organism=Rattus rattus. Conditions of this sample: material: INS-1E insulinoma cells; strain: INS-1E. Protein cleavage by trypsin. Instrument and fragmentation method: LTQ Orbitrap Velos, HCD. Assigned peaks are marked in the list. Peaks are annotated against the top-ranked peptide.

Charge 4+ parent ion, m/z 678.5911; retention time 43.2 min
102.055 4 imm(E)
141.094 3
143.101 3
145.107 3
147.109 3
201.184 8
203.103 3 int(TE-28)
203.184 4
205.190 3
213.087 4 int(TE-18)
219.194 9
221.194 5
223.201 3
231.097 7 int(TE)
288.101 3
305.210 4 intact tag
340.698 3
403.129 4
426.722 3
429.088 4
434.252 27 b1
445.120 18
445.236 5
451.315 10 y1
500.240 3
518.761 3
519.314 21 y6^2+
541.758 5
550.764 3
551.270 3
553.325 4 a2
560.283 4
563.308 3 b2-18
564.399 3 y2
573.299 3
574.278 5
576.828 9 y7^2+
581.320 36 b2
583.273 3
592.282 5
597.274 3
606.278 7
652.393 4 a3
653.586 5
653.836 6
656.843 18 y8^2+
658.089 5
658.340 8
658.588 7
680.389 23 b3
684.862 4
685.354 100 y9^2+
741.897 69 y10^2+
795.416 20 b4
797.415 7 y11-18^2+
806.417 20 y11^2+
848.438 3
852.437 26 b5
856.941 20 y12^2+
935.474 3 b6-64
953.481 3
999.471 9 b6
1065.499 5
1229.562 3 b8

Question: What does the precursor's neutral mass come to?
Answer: Applying (m/z − 1.00728) × 4 yields 2710.335 Da.

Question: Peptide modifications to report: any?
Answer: Yes, the peptide has an iTRAQ 8-plex tag on the N-terminus, oxidation on M6, carbamidomethylation on C11 and an iTRAQ 8-plex tag on K18.

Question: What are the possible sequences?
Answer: (+304.21)-EFVDGM(+15.99)TELGC(+57.02)DSTERLK(+304.21), 99%

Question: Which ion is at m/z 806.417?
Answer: The ion y11^2+ gives the peak at m/z 806.417; it corresponds to the last 11 residues (ELGCDSTERLK), charge 2+.